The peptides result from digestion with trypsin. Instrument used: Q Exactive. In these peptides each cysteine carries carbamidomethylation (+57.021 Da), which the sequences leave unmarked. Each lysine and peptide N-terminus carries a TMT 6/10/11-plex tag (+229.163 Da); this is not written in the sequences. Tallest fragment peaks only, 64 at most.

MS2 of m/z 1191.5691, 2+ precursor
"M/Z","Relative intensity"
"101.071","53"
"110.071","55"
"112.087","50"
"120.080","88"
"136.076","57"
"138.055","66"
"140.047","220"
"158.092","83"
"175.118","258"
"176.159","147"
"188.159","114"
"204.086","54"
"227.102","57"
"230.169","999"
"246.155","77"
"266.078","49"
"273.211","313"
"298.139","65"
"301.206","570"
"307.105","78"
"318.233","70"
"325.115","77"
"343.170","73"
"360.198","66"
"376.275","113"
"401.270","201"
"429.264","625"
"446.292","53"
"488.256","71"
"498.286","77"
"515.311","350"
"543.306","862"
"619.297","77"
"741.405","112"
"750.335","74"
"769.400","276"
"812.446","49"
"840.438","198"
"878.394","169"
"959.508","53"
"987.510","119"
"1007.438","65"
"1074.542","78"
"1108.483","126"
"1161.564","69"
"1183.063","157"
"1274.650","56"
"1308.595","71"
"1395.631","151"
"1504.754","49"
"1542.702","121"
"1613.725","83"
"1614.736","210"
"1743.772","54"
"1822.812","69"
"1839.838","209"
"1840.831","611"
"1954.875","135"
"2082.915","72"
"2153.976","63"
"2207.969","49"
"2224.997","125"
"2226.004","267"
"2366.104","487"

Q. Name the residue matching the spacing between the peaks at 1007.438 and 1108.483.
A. The gap comes to 101.045. The residue that fits is threonine (T), residue mass 101.048.

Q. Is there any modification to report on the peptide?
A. Modifications to report: none.

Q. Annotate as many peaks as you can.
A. 230.169 = tag ion, 543.306 = b3, 429.264 = b2, 301.206 = b1, 515.311 = a3, 273.211 = a1, 769.400 = b5, 175.118 = y1, 1839.838 = y16, 401.270 = a2, 840.438 = b6, 878.394 = y7, 1183.063 = parent-NH3^2, 1395.631 = y12, 1108.483 = y9, 1542.702 = y13, 987.510 = b7, 741.405 = a5, 120.080 = Imm-F, 1613.725 = y14, 158.092 = y1-NH3, 1074.542 = b8, 246.155 = y2, 619.297 = y5, 750.335 = y6, 343.170 = y3-NH3, 1308.595 = y11, 488.256 = y4, 1161.564 = b9, 1822.812 = y16-NH3, 360.198 = y3, 298.139 = internal-PEA, 1007.438 = y8, 227.102 = internal-PE, 1274.650 = b10, 959.508 = a7, 101.071 = Imm-Q, 112.087 = Imm-R-NH3, 1504.754 = b12, 812.446 = a6

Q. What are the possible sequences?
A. AQNPEAFSSITEQMMQNAR, probability 0.99

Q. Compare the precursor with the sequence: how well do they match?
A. From the calculated m/z, 1191.5726, an error of -2.9 ppm follows.

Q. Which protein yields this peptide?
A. Polyamine-modulated factor 1 (NEMVEDRAFT_v1g236593, A7RSE0), residues 78 to 96.